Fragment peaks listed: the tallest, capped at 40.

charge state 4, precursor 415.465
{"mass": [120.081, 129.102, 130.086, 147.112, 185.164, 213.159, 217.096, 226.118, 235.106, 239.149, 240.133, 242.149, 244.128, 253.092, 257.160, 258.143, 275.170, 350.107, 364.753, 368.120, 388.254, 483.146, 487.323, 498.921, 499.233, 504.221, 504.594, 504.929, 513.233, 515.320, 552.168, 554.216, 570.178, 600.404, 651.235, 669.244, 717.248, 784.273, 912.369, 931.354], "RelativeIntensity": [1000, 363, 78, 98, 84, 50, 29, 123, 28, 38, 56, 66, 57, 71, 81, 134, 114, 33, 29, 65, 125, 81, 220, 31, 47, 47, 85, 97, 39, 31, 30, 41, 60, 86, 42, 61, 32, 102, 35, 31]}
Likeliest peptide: FDDHDSVDKIVIQK
ID confidence: 99%
Formula: C73H115N19O25 | Monoisotopic mass: 1657.8312 Da | Share of listed intensity explained: 78% | Order not fixed by the main ion series: D2-D5, V7-D8
Explained peaks: 120.08 immonium F, 129.10 y1-H2O, 487.32 y4, 258.14 y2-NH3, 388.25 y3, 275.17 y2, 147.11 y1, 504.93 y13^3 M+1, 600.40 y5, 504.59 y13^3, 185.16 internal IV-CO, 257.16 y2-H2O, 483.15 internal DDHD, 130.09 y1-NH3, 253.09 internal DH, 242.15 internal IQ, 368.12 internal DDH, 244.13 internal DK, 213.16 internal IV, 717.25 b6, 515.32 y9^2, 364.75 y6^2, 235.11 a2

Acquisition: Taxon: Homo sapiens. Experimental condition: strain: K562; treatment: none (nuclear proteome); extract: nuclear extract, FASP digest; method: label-free, UPS2 spike-in. The fragments were produced by HCD.